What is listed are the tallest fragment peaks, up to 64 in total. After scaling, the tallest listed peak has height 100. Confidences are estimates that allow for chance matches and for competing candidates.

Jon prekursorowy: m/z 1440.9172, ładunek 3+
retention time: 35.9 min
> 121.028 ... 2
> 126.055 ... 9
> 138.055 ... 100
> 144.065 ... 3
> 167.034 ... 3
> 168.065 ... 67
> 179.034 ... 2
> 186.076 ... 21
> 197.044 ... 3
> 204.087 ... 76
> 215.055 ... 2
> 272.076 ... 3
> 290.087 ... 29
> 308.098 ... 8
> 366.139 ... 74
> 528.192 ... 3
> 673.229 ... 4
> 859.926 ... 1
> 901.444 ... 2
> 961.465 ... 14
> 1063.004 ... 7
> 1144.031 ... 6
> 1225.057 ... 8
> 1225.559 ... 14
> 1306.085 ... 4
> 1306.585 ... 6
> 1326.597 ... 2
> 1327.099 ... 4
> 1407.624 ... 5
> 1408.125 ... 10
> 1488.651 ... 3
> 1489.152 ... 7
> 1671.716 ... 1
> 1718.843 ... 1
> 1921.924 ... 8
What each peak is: nothing assigned
Rank 1: no peptide assigned

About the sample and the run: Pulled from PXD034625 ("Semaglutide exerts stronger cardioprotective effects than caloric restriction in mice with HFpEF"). The sample was obtained from Mus musculus. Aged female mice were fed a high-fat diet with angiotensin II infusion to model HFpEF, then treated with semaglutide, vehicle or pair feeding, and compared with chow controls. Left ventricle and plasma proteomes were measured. Experimental condition: material: blood plasma. Peptides were produced with trypsin as the protease. Acquired with HCD fragmentation.